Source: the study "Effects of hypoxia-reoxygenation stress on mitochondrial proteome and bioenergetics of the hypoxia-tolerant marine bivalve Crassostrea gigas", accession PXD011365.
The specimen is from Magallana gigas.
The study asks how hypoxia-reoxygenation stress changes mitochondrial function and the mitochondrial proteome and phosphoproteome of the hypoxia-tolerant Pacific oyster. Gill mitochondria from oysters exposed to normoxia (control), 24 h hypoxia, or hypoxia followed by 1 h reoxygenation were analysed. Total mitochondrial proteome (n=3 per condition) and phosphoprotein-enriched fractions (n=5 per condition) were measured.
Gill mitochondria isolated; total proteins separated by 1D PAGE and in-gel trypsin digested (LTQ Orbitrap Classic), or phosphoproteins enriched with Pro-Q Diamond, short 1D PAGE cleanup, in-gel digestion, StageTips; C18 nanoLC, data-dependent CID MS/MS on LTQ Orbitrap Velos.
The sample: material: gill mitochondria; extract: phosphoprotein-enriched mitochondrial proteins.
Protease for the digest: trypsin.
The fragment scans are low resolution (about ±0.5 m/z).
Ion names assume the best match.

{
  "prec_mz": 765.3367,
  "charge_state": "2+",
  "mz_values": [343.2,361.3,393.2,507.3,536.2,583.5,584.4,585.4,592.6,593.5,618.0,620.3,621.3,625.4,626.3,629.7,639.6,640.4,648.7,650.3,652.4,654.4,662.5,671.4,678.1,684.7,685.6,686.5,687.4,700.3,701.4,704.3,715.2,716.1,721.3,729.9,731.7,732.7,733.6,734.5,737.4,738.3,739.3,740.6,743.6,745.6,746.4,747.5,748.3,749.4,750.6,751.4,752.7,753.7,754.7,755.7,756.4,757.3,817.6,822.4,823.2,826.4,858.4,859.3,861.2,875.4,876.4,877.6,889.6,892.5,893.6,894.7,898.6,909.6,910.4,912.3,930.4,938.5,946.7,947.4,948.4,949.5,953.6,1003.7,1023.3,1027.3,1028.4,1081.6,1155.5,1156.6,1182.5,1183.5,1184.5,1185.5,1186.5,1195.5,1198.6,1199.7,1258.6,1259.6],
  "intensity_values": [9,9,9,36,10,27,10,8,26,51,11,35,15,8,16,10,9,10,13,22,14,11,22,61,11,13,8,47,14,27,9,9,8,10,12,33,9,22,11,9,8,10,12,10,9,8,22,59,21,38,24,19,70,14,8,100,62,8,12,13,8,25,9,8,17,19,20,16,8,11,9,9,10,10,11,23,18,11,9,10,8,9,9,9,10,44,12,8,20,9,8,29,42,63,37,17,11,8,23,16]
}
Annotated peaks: 393.2 is y3+; 507.3 is y4+; 620.3 is y5+; 749.4 is y6+; 1027.3 is y8+; 1155.5 is y9+; 671.4 is y10++; 910.4 is b7+; 756.4 is precursor-H2O++; 621.3 is y5+ isotope; 1028.4 is y8+ isotope; 1156.6 is y9+ isotope
ID: STWQDYELNMSR
Probability: 99%
Chemical formula: C65H96N18O23S; Calculated mass: 1528.6616 Da; Precursor mass error: -1.8 ppm; Share of listed intensity explained: 19%; Backbone bonds with an ion: 7 of 11; Neutral mass: 1528.659 Da